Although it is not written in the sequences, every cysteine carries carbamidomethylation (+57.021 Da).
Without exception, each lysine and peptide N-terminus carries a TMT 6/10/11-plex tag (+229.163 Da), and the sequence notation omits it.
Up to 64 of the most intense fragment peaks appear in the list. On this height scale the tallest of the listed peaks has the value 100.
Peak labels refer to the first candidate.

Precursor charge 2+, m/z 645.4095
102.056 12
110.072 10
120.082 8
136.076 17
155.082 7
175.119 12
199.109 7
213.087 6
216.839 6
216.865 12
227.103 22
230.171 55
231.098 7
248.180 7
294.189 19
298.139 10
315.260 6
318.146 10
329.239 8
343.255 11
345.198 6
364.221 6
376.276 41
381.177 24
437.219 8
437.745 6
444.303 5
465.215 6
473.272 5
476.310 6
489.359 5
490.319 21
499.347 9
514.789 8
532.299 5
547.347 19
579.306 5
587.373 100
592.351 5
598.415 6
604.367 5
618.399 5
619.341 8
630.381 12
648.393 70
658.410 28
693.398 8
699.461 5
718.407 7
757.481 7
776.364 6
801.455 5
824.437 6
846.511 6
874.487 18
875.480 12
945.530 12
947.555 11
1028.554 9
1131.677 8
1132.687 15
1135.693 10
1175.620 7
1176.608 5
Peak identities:
376.276 → y1
489.359 → y2
618.399 → y3
846.511 → y5
947.555 → y6
343.255 → b1
444.303 → b2
801.455 → b5
315.260 → a1
102.056 → Imm-E
230.171 → cleaved tag
Proposed sequence: LTVEELK
Conf.: highly likely, 90%
Calculated mass: 1288.8008 Da
Error: +2.8 ppm
Share of listed intensity explained: 19%
Bonds covered: 5 of 6
Looks chimeric with: VFATPEATEVAPNK (3+, m/z 644.70): b2 476.310, y2 490.319, b3 547.347, y3 587.373, b4 648.393, y4 658.410, y5 757.481, b6 874.487, b9 1175.620

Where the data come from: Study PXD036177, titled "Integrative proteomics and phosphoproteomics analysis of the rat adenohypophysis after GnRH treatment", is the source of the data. The sample was taken from Rattus norvegicus. Conditions of this sample: material: adenohypophysis; multiplexed conditions: negative control and GnRH (gonadorelin) treated. For digestion, trypsin was used. Data were collected with HCD fragmentation on Q Exactive HF.